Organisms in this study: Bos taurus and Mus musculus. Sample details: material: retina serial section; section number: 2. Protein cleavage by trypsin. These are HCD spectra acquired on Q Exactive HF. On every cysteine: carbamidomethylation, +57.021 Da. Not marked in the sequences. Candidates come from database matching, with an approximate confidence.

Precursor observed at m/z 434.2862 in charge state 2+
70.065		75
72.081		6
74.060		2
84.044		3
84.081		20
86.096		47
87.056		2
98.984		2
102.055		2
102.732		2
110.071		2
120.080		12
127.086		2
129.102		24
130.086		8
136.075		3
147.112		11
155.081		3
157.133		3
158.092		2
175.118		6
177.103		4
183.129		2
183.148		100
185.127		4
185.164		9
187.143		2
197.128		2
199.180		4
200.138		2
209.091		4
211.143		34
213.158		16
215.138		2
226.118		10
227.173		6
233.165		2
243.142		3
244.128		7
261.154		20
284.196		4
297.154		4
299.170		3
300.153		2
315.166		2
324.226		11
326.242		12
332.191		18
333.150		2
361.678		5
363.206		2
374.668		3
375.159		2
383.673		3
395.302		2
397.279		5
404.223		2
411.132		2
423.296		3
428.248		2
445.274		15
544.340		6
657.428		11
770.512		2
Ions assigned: 147.112 [y1 +K] | 261.154 [y2 +N] | 332.191 [y3 +A] | 445.274 [y4 +L] | 544.340 [y5 +V] | 657.428 [y6 +L] | 770.512 [y7 +I] | 211.143 [b2 +PI] | 324.226 [b3 +L] | 423.296 [b4 +V] | 129.102 [y1-H2O] | 130.086 [y1-NH3] | 243.142 [y2-H2O] | 244.128 [y2-NH3] | 315.166 [y3-NH3] | 428.248 [y4-NH3] | 183.148 [a2] | 395.302 [a4] | 157.133 [int. LA-CO] | 185.127 [int. LA] | 185.164 [int. LV-CO] | 199.180 [int. IL-CO] | 213.158 [int. LV] | 227.173 [int. IL] | 284.196 [int. VLA] | 299.170 [int. LAN] | 326.242 [int. ILV] | 397.279 [int. LVLA] | 70.065 [Imm-P] | 72.081 [Imm-V] | 84.081 [Imm-K-NH3] | 86.096 [Imm-L/I] | 87.056 [Imm-N]
Top candidate: PILVLANK, probable; else PLLVLANK, outside chance; else PLLVIANK, outside chance
I/L variants: identical fragment masses.
Modified residues: none | Chemical formula: C41H74N10O10 | Monoisotopic mass: 866.5589 Da | Bond coverage: 7 of 7 | Order not fixed by the main ion series: none